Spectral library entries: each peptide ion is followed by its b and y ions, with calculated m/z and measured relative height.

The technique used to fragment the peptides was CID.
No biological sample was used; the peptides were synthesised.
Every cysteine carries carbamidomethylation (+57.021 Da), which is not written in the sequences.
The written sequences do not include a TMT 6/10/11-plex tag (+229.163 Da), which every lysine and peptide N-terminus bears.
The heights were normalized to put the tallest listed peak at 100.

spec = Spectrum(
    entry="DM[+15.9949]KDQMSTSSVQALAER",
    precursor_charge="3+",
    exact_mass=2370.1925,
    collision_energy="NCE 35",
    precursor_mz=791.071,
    mz_values=[345.1971, 482.7623, 612.3119, 687.3784, 906.9473, 942.4658, 960.5109, 999.0078, 1061.5586, 1099.0477, 1148.5906, 1407.6897],
    intensity_values=[20, 100, 20, 20, 20, 20, 20, 20, 20, 40, 20, 60],
    assignment=["b1", "b4^2", "b6^2", "y6", "b12^2", "b13^2", "y9", "b14^2", "y10", "b16^2", "y11", "y13"]
)

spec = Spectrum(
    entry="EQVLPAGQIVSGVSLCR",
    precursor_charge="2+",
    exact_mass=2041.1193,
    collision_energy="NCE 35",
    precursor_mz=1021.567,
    mz_values=[359.2128, 487.2714, 535.2657, 559.8030, 586.3398, 672.3586, 691.3556, 699.4238, 778.3876, 796.4766, 867.5137, 877.4560, 924.5352, 990.5401, 1052.5938, 1118.5986, 1165.6779, 1175.6201, 1246.6572, 1264.7462, 1343.7100, 1351.7783, 1408.7998, 1456.7941, 1507.8682, 1555.8624, 1683.9210, 1868.0149],
    intensity_values=[9, 30, 4, 3, 41, 2, 3, 51, 9, 2, 5, 7, 2, 5, 6, 2, 5, 9, 5, 6, 100, 2, 1, 22, 3, 6, 5, 2],
    assignment=["b1", "b2", "y4", "y10^2", "b3", "y13^2", "y6", "b4", "y7", "b5", "b6", "y8", "b7", "y9", "b8", "y10", "b9", "y11", "y12", "b10", "y13", "b11", "b12", "y14", "b13", "y15", "y16", "b16"]
)

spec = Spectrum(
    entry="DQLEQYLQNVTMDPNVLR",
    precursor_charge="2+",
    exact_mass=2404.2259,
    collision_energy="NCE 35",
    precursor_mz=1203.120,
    mz_values=[345.1971, 473.2557, 586.3398, 598.3671, 713.3940, 715.3824, 843.4410, 844.4346, 945.4822, 1006.5043, 1044.5507, 1119.5884, 1158.5936, 1247.6470, 1286.6521, 1361.6898, 1399.7362, 1460.7583, 1561.8059, 1562.7996, 1690.8582, 1692.8464, 1807.8734, 1819.9008, 1932.9847],
    intensity_values=[2, 5, 5, 100, 4, 12, 14, 6, 12, 17, 4, 15, 10, 12, 6, 9, 8, 15, 4, 9, 5, 3, 49, 3, 1],
    assignment=["b1", "b2", "b3", "y5", "y6", "b4", "b5", "y7", "y8", "b6", "y9", "b7", "y10", "b8", "y11", "b9", "y12", "b10", "b11", "y13", "y14", "b12", "b13", "y15", "y16"]
)

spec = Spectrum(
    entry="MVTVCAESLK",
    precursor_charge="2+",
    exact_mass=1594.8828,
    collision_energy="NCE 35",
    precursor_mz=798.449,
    mz_values=[361.2107, 376.2757, 460.2791, 489.3598, 561.3268, 568.8128, 576.3918, 660.3952, 705.4344, 776.4716, 820.4258, 891.4630, 936.5022, 1020.5056, 1035.5706, 1107.5376, 1136.6183, 1220.6217, 1235.6866],
    intensity_values=[25, 88, 25, 38, 38, 6, 44, 31, 31, 100, 19, 19, 62, 38, 25, 38, 62, 31, 44],
    assignment=["b1", "y1", "b2", "y2", "b3", "y8^2", "y3", "b4", "y4", "y5", "b5", "b6", "y6", "b7", "y7", "b8", "y8", "b9", "y9"]
)